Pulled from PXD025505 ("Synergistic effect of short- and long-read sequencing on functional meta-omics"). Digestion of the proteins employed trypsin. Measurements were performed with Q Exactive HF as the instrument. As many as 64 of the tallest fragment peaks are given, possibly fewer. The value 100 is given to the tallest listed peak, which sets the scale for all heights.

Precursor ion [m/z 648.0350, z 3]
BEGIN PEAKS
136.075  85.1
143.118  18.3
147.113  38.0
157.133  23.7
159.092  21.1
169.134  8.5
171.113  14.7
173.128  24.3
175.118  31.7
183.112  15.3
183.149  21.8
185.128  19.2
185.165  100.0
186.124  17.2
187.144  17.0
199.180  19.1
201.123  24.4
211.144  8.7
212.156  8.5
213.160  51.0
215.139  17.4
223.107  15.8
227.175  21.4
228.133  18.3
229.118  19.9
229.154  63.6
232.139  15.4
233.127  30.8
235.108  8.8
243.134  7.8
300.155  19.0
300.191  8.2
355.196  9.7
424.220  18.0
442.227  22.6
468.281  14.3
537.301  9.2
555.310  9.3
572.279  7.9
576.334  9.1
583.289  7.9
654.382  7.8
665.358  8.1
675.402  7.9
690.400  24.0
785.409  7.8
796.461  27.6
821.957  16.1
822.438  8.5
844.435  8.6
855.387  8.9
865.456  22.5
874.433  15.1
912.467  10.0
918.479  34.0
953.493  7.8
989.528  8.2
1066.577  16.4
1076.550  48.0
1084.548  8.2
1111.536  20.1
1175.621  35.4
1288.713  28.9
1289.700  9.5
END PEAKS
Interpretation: VISPGTVIVSAGGEVSDVKK, very strong
Formula: C85H148N22O29
Backbone bonds with an ion: 11 of 19
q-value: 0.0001
Neutral mass: 1941.083 Da
Residues the ladder does not order: V1-I2, P4-T6, G12-E14, S16-K19
Assigned peaks:
185.165 → a2
213.160 → b2
1076.550 → y11
147.113 → y1
1175.621 → y12
918.479 → y9
1288.713 → y13
865.456 → y18^2
821.957 → y17^2
468.281 → int(PGTVI)
355.196 → int(ISPG)
555.310 → b6
537.301 → b6-H2O
576.334 → y5
844.435 → y8-NH3
989.528 → y10
300.191 → b3
675.402 → y6
654.382 → b7